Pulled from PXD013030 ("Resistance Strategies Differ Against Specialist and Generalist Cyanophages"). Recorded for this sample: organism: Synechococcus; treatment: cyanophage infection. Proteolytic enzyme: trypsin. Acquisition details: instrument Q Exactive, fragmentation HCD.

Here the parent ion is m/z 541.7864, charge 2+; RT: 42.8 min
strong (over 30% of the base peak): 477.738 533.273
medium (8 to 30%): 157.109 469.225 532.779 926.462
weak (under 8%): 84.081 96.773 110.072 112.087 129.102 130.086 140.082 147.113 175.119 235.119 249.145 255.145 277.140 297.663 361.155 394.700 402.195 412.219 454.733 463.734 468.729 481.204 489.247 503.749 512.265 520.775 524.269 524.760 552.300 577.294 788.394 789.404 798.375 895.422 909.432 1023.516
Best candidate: RHSGRPGGMK, 90%
Molecular formula: C43H75N19O12S; Error: +1.8 ppm; Intensity explained: 41%; Cleavages seen: 4 of 9; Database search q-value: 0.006; Order not fixed by the main ion series: S3-R5, P6-M9
Ion assignments:
  84.081 imm K-17
  110.072 imm H
  112.087 imm R-17
  129.102 y1-18
  130.086 y1-17
  147.113 y1
  277.140 b2-17
  297.663 b5^2
  394.700 b8-17^2
  454.733 y9-18^2
  463.734 y9^2
  468.729 b9^2
  489.247 y5
  532.779 p-18^2
  533.273 p-17^2
  577.294 b5-17
  788.394 b8-17
  789.404 y8
  909.432 y9-17
  926.462 y9